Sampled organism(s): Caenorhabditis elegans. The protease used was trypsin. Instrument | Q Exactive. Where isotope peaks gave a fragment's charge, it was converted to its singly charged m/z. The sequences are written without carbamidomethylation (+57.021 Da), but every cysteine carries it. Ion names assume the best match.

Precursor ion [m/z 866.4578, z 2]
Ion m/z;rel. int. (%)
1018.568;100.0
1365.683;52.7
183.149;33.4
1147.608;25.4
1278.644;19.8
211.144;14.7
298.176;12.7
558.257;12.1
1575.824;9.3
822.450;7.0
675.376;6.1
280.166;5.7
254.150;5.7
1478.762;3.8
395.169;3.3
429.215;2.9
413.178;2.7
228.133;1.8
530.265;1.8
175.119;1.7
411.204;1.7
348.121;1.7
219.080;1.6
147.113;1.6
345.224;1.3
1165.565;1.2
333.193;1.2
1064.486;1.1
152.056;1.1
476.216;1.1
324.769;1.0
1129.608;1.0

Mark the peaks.
175.119 [y1] | 183.149 [internal PI-CO] | 211.144 [internal PI] | 219.080 [internal SM] | 254.150 [b3] | 280.166 [internal PIS-H2O] | 298.176 [internal PIS] | 345.224 [y3] | 348.121 [internal SME] | 429.215 [internal PISM] | 558.257 [internal PISME] | 675.376 [y7] | 822.450 [y8] | 1018.568 [y10] | 1129.608 [y11-H2O] | 1147.608 [y11] | 1278.644 [y12] | 1365.683 [y13] | 1478.762 [y14] | 1575.824 [y15]

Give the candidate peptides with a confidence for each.
- GVPISMEPVFSTAAGIR: 99%

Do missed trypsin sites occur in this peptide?
None were missed.

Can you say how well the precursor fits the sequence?
With a calculated m/z of 866.4585, the error comes to -0.9 ppm.

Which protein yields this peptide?
DNA repair protein brc-2 (brc-2, G5EG86), residues 26 to 42.

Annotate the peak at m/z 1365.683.
What appears at m/z 1365.683 is y13, namely the last 13 residues (SMEPVFSTAAGIR), charge 1+.